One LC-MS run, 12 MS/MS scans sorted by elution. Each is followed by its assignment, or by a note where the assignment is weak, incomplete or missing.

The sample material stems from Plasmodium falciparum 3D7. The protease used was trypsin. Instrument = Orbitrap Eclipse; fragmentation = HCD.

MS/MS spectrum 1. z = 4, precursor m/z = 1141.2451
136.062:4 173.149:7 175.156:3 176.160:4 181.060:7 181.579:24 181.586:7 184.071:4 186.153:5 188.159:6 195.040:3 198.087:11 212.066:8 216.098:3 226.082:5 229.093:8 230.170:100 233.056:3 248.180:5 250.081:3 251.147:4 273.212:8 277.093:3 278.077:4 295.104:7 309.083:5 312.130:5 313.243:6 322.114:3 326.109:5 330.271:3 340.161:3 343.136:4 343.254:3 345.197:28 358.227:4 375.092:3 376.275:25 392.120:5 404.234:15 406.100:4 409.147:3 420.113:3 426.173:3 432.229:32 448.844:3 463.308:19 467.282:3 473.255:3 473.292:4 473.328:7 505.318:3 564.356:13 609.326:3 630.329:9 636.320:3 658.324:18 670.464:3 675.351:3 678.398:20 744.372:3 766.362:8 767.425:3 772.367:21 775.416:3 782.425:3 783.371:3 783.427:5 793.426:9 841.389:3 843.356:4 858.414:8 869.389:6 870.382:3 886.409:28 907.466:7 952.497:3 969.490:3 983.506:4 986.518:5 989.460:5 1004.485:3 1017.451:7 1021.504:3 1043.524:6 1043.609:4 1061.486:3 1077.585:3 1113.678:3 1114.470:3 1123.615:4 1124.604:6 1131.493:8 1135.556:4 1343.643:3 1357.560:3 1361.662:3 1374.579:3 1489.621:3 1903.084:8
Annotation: 230.170 is intact tag, 340.161 is internal-PQN, 343.136 is internal-NNN, 345.197 is b1+, 376.275 is y1+, 404.234 is a2+, 432.229 is b2+, 463.308 is y2+, 564.356 is y3+, 630.329 is a4+, 658.324 is b4+, 678.398 is y4+, 744.372 is a5+, 772.367 is b5+, 775.416 is y5-H2O+, 793.426 is y5+, 858.414 is a6+, 869.389 is b6-NH3+, 886.409 is b6+, 907.466 is y6+, 989.460 is a7+, 1004.485 is y7-NH3+, 1017.451 is b7+, 1021.504 is y7+, 1114.470 is b8-NH3+, 1131.493 is b8+, 1135.556 is y8+, 1343.643 is y10-NH3+, 1357.560 is b10-NH3+, 1374.579 is b10+
Best hit: [TMT6plex]-DSPENNMNENNNM[Oxidation]NNNNNNEK[TMT6plex]DS[Phospho]PQNNNDNTSK[TMT6plex]
Estimated probability: 0.99
Also possible: -
PTMs: a TMT 6/10/11-plex tag on the N-terminus, oxidation on M13, a TMT 6/10/11-plex tag on K21, phosphorylation on S23 and a TMT 6/10/11-plex tag on K33
Precursor error: +3.6 ppm
Share of listed intensity explained: 56%

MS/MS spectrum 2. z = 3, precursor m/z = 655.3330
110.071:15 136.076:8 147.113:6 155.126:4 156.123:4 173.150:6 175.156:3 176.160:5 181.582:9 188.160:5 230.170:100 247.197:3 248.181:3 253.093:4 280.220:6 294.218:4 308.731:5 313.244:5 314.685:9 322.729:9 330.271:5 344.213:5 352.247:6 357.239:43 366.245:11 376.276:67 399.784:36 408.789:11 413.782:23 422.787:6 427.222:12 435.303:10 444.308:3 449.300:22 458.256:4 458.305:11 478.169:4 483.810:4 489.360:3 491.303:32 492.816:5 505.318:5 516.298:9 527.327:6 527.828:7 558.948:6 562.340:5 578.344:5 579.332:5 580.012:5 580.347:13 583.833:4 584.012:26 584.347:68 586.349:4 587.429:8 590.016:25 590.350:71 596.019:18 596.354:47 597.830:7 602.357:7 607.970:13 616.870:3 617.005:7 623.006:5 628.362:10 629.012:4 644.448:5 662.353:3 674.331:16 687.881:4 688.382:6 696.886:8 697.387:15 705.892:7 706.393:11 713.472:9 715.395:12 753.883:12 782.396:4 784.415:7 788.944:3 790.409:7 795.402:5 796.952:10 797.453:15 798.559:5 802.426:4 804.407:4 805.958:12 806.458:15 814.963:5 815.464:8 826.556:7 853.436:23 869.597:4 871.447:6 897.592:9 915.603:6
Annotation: 110.071 is Imm-H, 230.170 is intact tag, 294.218 is b1++, 314.685 is y3++, 322.729 is b2++, 357.239 is b3-H3PO4++, 376.276 is y1+, 413.782 is b4-H3PO4++, 449.300 is b5-H3PO4++, 491.303 is y2+, 492.816 is b6-H3PO4++, 587.429 is b1+, 628.362 is y3+, 644.448 is b2+, 697.387 is y4-H2O+, 713.472 is b3-H3PO4+, 715.395 is y4+, 784.415 is y5-H3PO4+, 826.556 is b4-H3PO4+, 871.447 is y6-H3PO4+, 897.592 is b5-H3PO4+
Best hit: [TMT6plex]-K[TMT6plex]GS[Phospho]IASS[Phospho]SHDK[TMT6plex]
Estimated probability: 0.45
Also possible: [TMT6plex]-K[TMT6plex]GS[Phospho]IAS[Phospho]SSHDK[TMT6plex], probability 0.40; [TMT6plex]-K[TMT6plex]GS[Phospho]IASSS[Phospho]HDK[TMT6plex], probability 0.10
Localization is not certain.

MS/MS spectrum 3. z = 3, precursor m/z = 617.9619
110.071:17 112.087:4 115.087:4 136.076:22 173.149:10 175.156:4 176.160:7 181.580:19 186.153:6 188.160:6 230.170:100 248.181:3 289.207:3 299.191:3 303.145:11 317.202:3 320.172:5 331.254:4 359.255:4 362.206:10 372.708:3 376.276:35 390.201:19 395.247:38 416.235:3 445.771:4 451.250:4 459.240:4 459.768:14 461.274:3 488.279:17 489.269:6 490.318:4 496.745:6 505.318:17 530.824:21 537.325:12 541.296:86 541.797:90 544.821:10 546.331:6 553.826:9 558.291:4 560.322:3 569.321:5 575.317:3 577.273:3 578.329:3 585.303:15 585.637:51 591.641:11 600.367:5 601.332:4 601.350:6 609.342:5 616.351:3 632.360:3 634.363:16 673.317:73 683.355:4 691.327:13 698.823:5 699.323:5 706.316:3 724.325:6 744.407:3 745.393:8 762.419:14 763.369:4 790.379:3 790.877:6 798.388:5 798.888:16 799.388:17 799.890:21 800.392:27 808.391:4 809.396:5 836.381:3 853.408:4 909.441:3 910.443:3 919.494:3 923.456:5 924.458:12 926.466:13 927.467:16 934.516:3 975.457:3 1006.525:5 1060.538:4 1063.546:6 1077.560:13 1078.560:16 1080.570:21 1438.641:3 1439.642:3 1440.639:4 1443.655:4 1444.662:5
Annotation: 112.087 is Imm-R-NH3, 136.076 is Imm-Y, 230.170 is intact tag, 362.206 is a1+, 372.708 is y4-H2O++, 376.276 is y1+, 390.201 is b1+, 451.250 is y5-NH3++, 459.768 is y5++, 461.274 is a2+, 489.269 is b2+, 496.745 is b6-H3PO4++, 505.318 is y2+, 541.296 is y6++, 541.797 is y6++ 13C, 558.291 is b3-H3PO4+, 577.273 is internal-YRQE, 585.303 is parent-H3PO4+++, 616.351 is y3-H2O+, 634.363 is y3+, 673.317 is b4-H3PO4+, 744.407 is y4-H2O+, 745.393 is y4-NH3+, 762.419 is y4+, 836.381 is b5-H3PO4+, 1444.662 is y9-H2O+
Best hit: [TMT6plex]-C[Carbamidomethyl]VS[Phospho]DYRQEEK[TMT6plex]
Estimated probability: 0.99
Also possible: -
PTMs: a TMT 6/10/11-plex tag on the N-terminus, carbamidomethylation on C1, phosphorylation on S3 and a TMT 6/10/11-plex tag on K10
Precursor error: -0.0 ppm
Share of listed intensity explained: 48%

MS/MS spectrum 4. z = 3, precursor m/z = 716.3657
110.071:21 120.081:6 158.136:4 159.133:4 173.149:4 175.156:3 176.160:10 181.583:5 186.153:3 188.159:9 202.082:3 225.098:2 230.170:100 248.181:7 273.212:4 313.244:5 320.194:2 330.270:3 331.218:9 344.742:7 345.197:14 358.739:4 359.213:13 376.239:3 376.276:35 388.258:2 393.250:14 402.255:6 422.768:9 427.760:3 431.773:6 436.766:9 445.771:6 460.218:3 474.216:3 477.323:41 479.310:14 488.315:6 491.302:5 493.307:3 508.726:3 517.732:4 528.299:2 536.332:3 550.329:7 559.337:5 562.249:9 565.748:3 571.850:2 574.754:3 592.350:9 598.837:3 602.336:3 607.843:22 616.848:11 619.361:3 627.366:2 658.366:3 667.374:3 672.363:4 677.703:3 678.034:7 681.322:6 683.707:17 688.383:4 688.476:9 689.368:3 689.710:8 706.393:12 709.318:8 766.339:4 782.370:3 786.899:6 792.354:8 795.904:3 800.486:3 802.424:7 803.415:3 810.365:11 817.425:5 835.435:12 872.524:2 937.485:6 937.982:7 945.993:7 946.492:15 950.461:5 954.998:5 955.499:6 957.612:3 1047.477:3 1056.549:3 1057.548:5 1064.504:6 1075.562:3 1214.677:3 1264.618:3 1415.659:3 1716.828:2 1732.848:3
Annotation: 230.170 is intact tag, 331.218 is a1+, 358.739 is b2++, 359.213 is b1+, 376.276 is y1+, 393.250 is b3-H3PO4++, 436.766 is b4-H3PO4++, 477.323 is y2+, 493.307 is b5-H3PO4++, 550.329 is b6-H3PO4++, 592.350 is y3+, 607.843 is b7-H3PO4++, 672.363 is b8-H3PO4++, 683.707 is parent-H3PO4+++, 688.383 is y4-H2O+, 688.476 is a2+, 689.368 is y4-NH3+, 706.393 is y4+, 786.899 is b10-H3PO4++, 817.425 is y5-H2O+, 835.435 is y5+, 872.524 is b4-H3PO4+, 950.461 is y6+, 1047.477 is y7-NH3+, 1064.504 is y7+, 1214.677 is b7-H3PO4+, 1264.618 is y9+
Best hit: [TMT6plex]-EK[TMT6plex]S[Phospho]SINDENDTK[TMT6plex]
Estimated probability: 0.85
Also possible: [TMT6plex]-EK[TMT6plex]SS[Phospho]INDENDTK[TMT6plex], probability 0.10
Localization is not certain.
PTMs: a TMT 6/10/11-plex tag on the N-terminus, a TMT 6/10/11-plex tag on K2, phosphorylation on S3 and a TMT 6/10/11-plex tag on K12
Precursor error: -0.5 ppm
Share of listed intensity explained: 48%

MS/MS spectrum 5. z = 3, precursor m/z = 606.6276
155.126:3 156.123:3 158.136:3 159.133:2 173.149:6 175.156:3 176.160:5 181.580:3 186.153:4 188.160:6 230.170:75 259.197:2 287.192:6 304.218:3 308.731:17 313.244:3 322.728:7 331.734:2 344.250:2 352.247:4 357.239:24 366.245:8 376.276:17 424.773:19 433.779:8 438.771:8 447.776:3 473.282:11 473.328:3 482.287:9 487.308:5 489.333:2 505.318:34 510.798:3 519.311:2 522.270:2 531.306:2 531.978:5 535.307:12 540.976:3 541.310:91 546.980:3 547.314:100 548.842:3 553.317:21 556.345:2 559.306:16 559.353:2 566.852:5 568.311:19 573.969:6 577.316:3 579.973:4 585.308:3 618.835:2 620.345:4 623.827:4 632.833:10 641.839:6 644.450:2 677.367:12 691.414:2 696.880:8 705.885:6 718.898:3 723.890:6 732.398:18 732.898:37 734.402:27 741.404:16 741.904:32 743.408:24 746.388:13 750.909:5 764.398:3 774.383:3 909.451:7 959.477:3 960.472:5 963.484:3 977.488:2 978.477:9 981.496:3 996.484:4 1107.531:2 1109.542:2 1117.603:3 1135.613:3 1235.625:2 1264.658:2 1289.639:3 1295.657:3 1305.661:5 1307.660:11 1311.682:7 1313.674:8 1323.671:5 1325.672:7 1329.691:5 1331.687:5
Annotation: 230.170 is intact tag, 259.197 is a1+, 287.192 is b1+, 322.728 is b2++, 357.239 is b3-H3PO4++, 376.276 is y1+, 438.771 is b4-H3PO4++, 487.308 is y2-H2O+, 505.318 is y2+, 522.270 is b5-H3PO4++, 573.969 is parent-H3PO4+++, 620.345 is y3+, 644.450 is b2+, 677.367 is y4+, 746.388 is y5-H3PO4+, 909.451 is y6-H3PO4+
Best hit: [TMT6plex]-GK[TMT6plex]S[Phospho]YS[Phospho]GDEK[TMT6plex]
Estimated probability: 0.95
Also possible: -
PTMs: a TMT 6/10/11-plex tag on the N-terminus, a TMT 6/10/11-plex tag on K2, phosphorylation on S3, phosphorylation on S5 and a TMT 6/10/11-plex tag on K9
Precursor error: -0.5 ppm
Share of listed intensity explained: 23%

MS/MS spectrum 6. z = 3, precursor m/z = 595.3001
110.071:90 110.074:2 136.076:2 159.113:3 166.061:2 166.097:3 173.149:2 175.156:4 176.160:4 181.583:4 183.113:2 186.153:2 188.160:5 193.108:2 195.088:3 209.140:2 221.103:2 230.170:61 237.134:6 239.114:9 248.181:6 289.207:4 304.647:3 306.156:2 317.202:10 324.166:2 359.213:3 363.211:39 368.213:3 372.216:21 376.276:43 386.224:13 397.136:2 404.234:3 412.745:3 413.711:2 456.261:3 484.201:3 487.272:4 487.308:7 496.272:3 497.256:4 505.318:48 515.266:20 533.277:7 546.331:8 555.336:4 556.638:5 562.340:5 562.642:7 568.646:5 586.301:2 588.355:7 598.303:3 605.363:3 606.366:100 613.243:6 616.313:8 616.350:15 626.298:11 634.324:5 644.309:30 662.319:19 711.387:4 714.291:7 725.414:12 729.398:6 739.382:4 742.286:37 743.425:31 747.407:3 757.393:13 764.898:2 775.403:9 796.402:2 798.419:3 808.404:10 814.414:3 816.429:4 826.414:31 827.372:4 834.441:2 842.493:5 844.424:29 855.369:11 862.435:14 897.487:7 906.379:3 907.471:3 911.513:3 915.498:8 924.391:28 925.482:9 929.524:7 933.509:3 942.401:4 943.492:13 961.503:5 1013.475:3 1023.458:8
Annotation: 110.071 is Imm-H, 209.140 is internal-VH-CO, 221.103 is internal-HT-H2O, 230.170 is intact tag, 237.134 is internal-VH, 239.114 is internal-HT, 289.207 is a1+, 306.156 is internal-SVH-H2O, 317.202 is b1+, 324.166 is internal-SVH, 363.211 is y4-H2O++, 372.216 is y4++, 376.276 is y1+, 386.224 is b2-H3PO4+, 412.745 is y5-H2O++, 456.261 is y6-H2O++, 484.201 is b2+, 487.308 is y2-H2O+, 505.318 is y2+, 515.266 is b3-H3PO4+, 562.642 is parent-H3PO4+++, 588.355 is y3-H2O+, 606.366 is y3+, 613.243 is b3+, 644.309 is b4-H3PO4+, 714.291 is a4+, 725.414 is y4-H2O+, 742.286 is b4+, 743.425 is y4+, 757.393 is b5-H3PO4+, 827.372 is a5+, 842.493 is y5+, 844.424 is b6-H3PO4+, 855.369 is b5+, 911.513 is y6-H2O+, 924.391 is b6-H2O+, 929.524 is y6+, 942.401 is b6+, 943.492 is b7-H3PO4+, 1023.458 is b7-H2O+
Best hit: [TMT6plex]-SS[Phospho]EEISVHTEK[TMT6plex]
Estimated probability: 0.98
Also possible: -
PTMs: a TMT 6/10/11-plex tag on the N-terminus, phosphorylation on S2 and a TMT 6/10/11-plex tag on K11
Precursor error: -1.2 ppm
Share of listed intensity explained: 70%

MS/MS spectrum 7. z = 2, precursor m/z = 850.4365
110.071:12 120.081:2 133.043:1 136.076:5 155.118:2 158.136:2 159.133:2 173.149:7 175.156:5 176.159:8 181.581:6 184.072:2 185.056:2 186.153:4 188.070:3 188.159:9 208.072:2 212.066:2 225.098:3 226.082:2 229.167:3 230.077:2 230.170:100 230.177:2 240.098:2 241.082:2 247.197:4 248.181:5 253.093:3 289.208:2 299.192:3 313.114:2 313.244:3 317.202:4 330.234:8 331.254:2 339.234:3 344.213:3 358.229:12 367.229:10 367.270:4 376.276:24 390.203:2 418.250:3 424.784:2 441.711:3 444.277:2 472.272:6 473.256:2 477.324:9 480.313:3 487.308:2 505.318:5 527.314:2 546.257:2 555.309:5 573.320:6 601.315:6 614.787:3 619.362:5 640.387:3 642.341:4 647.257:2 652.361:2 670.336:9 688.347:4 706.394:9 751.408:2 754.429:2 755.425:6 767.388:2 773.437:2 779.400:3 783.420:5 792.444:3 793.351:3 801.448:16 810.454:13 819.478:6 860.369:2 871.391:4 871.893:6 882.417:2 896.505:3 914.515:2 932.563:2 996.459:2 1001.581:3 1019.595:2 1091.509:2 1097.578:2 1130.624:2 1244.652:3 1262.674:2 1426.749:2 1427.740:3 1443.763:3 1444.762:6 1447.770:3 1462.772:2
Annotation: 230.170 is intact tag, 330.234 is a1+, 358.229 is b1+, 376.276 is y1+, 444.277 is a2+, 472.272 is b2+, 487.308 is y2-H2O+, 505.318 is y2+, 573.320 is a3+, 601.315 is b3+, 619.362 is y3+, 670.336 is b4-H3PO4+, 706.394 is y4+, 783.420 is b5-H3PO4+, 801.448 is parent-H3PO4++, 819.478 is y5+, 896.505 is b6-H3PO4+, 932.563 is y6+, 1001.581 is y7-H3PO4+, 1097.578 is b8-H3PO4+, 1130.624 is y8-H3PO4+
Best hit: [TMT6plex]-QNES[Phospho]ILSNEK[TMT6plex]
Estimated probability: 0.99
Also possible: -
PTMs: a TMT 6/10/11-plex tag on the N-terminus, phosphorylation on S4 and a TMT 6/10/11-plex tag on K10
Precursor error: -0.6 ppm
Share of listed intensity explained: 46%

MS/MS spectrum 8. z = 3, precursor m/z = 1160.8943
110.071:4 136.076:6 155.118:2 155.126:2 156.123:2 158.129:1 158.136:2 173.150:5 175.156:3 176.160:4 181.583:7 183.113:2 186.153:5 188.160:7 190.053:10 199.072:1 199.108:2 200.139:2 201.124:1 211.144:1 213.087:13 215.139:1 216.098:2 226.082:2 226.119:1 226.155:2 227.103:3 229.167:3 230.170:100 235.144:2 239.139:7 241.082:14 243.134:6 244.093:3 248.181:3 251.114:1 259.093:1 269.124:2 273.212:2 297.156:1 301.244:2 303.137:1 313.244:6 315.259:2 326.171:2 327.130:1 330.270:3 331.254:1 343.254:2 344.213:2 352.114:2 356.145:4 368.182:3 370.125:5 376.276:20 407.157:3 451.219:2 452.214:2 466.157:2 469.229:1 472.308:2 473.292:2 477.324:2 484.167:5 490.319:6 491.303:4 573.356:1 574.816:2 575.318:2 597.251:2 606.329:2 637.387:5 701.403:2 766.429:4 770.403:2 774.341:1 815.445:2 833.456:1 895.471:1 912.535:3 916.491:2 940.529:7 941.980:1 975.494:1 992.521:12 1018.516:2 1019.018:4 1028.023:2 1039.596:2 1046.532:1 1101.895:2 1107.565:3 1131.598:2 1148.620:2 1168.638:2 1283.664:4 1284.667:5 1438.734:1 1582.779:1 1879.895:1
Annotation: 136.076 is Imm-Y, 190.053 is b1+, 230.170 is intact tag, 239.139 is b2-CH4SO+, 303.137 is b2+, 368.182 is b3-CH4SO+, 376.276 is y1+, 469.229 is b4-CH4SO+, 472.308 is y2-H2O+, 473.292 is y2-NH3+, 490.319 is y2+, 574.816 is y7++, 575.318 is y7++ 13C, 637.387 is y3+, 766.429 is y4+, 770.403 is y10++, 895.471 is y5+, 940.529 is b6-CH4SO+, 975.494 is y6-NH3+, 992.521 is y6+, 1018.516 is y15-H3PO4++, 1019.018 is y15-H3PO4++ 13C, 1039.596 is b7-CH4SO+, 1131.598 is y7-NH3+, 1148.620 is y7+, 1168.638 is b8-CH4SO+, 1283.664 is b9-CH4SO+, 1284.667 is b9-CH4SO+ 13C
Best hit: [Acetyl]-M[Oxidation]LETNK[TMT6plex]VEDAT[Phospho]VNEYVERPEEFNK[TMT6plex]
Estimated probability: 0.75
Also possible: [Acetyl]-M[Oxidation]LET[Phospho]NK[TMT6plex]VEDATVNEYVERPEEFNK[TMT6plex], probability 0.15
Localization is not certain.

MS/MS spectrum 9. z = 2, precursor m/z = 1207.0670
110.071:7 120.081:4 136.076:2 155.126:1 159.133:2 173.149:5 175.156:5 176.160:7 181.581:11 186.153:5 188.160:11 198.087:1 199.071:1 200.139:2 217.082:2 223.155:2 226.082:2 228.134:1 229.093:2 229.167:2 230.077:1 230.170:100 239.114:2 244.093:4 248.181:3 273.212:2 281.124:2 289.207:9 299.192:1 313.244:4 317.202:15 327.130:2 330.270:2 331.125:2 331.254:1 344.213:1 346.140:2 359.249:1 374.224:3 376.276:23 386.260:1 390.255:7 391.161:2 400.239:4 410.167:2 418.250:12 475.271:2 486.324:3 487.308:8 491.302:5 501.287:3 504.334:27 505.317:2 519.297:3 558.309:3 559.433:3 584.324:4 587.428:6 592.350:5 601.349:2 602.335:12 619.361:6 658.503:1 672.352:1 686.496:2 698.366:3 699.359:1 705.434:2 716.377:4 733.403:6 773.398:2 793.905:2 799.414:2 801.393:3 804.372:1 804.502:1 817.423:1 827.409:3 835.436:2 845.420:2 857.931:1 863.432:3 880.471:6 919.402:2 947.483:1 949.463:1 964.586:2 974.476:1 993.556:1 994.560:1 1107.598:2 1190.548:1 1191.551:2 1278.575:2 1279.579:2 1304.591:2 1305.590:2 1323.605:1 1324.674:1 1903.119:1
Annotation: 120.081 is Imm-F, 230.170 is intact tag, 289.207 is a1+, 317.202 is b1+, 359.249 is y1-NH3+, 376.276 is y1+, 390.255 is a2+, 391.161 is internal-NEF, 400.239 is b2-H2O+, 418.250 is b2+, 486.324 is y2-H2O+, 487.308 is y2-NH3+, 491.302 is a3+, 501.287 is b3-H2O+, 504.334 is y2+, 519.297 is b3+, 601.349 is y3-H2O+, 602.335 is b4-H2O+, 619.361 is y3+, 716.377 is b5-H2O+, 733.403 is y4+, 835.436 is a6+, 845.420 is b6-H2O+, 863.432 is b6+, 880.471 is y5+, 949.463 is y14-H3PO4++, 993.556 is y6+, 994.560 is y6+ 13C, 1107.598 is y7+
Best hit: [TMT6plex]-STTTNEFS[Phospho]ENIFNDQK[TMT6plex]
Estimated probability: 0.65
Also possible: [TMT6plex]-STTT[Phospho]NEFSENIFNDQK[TMT6plex], probability 0.35
Localization is not certain.

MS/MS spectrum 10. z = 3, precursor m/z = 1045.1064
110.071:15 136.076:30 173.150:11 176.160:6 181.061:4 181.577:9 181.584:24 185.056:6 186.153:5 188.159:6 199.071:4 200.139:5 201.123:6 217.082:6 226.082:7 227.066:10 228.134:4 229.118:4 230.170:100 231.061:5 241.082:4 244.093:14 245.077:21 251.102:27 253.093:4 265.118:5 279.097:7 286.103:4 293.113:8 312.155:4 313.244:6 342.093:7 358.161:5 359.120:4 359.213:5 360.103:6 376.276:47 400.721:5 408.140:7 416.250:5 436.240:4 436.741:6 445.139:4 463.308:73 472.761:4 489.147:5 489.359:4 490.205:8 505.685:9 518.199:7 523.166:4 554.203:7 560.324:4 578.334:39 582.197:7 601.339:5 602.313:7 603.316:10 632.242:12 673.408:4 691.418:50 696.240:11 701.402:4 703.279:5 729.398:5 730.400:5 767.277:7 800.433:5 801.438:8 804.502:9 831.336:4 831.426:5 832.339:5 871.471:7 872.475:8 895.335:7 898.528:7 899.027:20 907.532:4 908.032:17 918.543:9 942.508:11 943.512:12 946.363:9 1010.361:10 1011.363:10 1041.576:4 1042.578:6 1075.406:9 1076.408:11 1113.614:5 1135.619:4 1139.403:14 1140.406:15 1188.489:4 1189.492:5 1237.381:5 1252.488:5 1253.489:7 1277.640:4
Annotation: 110.071 is Imm-H, 136.076 is Imm-Y, 230.170 is intact tag, 342.093 is internal-EDD-H2O, 358.161 is internal-DEL, 359.120 is internal-DEN, 360.103 is internal-EDD, 376.276 is y1+, 408.140 is internal-DYE, 445.139 is b4-H3PO4+, 463.308 is y2+, 489.147 is internal-EDDE, 505.685 is b9-H3PO4++, 523.166 is internal-DYED, 560.324 is y3-H2O+, 578.334 is y3+, 582.197 is b5-H3PO4+, 673.408 is y4-H2O+, 691.418 is y4+, 696.240 is b6-H3PO4+, 767.277 is b7-H3PO4+, 804.502 is y5+, 895.335 is b8-H3PO4+, 918.543 is y6+, 1010.361 is b9-H3PO4+, 1011.363 is b9-H3PO4+ 13C, 1139.403 is b10-H3PO4+, 1140.406 is b10-H3PO4+ 13C, 1237.381 is b10+, 1252.488 is b11-H3PO4+, 1253.489 is b11-H3PO4+ 13C, 1277.640 is y9+
Best hit: [Acetyl]-AS[Phospho]M[Oxidation]DHNAQDELVDYEDDENILDSK[TMT6plex]
Estimated probability: 0.99
Also possible: -
PTMs: acetylation on the N-terminus, phosphorylation on S2, oxidation on M3 and a TMT 6/10/11-plex tag on K24
Precursor error: +0.5 ppm
Share of listed intensity explained: 51%

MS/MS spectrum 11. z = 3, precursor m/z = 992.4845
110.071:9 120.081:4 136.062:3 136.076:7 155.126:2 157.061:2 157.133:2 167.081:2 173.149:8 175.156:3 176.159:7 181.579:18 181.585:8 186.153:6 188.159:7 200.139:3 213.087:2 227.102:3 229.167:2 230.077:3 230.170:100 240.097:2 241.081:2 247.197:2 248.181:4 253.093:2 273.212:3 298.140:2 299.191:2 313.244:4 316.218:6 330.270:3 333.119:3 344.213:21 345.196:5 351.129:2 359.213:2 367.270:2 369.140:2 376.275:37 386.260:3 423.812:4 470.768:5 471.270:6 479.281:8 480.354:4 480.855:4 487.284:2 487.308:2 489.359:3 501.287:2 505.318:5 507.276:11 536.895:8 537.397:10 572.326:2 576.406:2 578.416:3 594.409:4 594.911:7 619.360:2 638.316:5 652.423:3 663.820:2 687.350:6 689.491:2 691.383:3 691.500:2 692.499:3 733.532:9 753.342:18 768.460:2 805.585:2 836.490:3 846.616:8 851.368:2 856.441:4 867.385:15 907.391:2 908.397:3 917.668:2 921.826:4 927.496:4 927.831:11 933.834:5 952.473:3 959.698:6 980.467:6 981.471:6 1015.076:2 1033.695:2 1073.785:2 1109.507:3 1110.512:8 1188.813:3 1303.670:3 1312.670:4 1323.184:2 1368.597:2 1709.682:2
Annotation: 136.076 is Imm-Y, 230.170 is intact tag, 316.218 is a1+, 344.213 is b1+, 367.270 is y2++, 376.275 is y1+, 423.812 is y3++, 479.281 is a2+, 480.354 is y4++, 480.855 is y4++ 13C, 507.276 is b2+, 536.895 is y5++, 537.397 is y5++ 13C, 594.409 is y6++, 638.316 is b3+, 733.532 is y2+, 753.342 is b4+, 846.616 is y3+, 867.385 is b5+, 952.473 is a6+, 959.698 is y4+, 980.467 is b6+, 981.471 is b6+ 13C, 1109.507 is b7+
Best hit: [TMT6plex]-NYMDNLES[Phospho]S[Phospho]TEDDIIIK[TMT6plex]K[TMT6plex]
Estimated probability: 0.50
Also possible: [TMT6plex]-NYMDNLES[Phospho]ST[Phospho]EDDIIIK[TMT6plex]K[TMT6plex], probability 0.30; [TMT6plex]-NYMDNLESS[Phospho]T[Phospho]EDDIIIK[TMT6plex]K[TMT6plex], probability 0.20
Localization is not certain.

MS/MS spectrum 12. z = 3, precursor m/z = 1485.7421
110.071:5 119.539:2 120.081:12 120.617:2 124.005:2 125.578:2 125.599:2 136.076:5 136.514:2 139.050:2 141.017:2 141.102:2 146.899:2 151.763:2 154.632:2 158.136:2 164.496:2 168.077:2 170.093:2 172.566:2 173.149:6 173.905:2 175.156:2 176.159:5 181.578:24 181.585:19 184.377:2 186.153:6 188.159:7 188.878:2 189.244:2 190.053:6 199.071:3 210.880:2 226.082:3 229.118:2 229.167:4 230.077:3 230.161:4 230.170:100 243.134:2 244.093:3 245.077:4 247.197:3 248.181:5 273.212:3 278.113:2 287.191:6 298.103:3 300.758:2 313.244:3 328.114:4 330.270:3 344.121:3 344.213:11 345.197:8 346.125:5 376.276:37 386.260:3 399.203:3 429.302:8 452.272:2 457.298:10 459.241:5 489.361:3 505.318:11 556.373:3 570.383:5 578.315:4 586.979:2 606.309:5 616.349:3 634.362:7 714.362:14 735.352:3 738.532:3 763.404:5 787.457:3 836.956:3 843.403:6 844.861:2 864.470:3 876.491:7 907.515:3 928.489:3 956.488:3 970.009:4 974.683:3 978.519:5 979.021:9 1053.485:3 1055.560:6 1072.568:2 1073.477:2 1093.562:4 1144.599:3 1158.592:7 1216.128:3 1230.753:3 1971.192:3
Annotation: 230.170 is intact tag, 287.191 is b1+, 328.114 is internal-TDE-H2O, 346.125 is internal-TDE, 376.276 is y1+, 505.318 is y2+, 616.349 is y3-H2O+, 634.362 is y3+, 714.362 is b5+, 763.404 is y4+, 843.403 is b6+, 864.470 is b12++, 876.491 is y5+, 928.489 is a7+, 956.488 is b7+, 970.009 is b14-NH3++, 978.519 is b14++, 979.021 is b14++ 13C, 1055.560 is b8+, 1093.562 is b16++
Best hit: [TMT6plex]-GPNTDEIVK[TMT6plex]EEGLDTEEIVNEVS[Phospho]VTDEVIEEEK[TMT6plex]
Estimated probability: 0.45
Also possible: [TMT6plex]-GPNTDEIVK[TMT6plex]EEGLDTEEIVNEVSVT[Phospho]DEVIEEEK[TMT6plex], probability 0.40
Localization is not certain.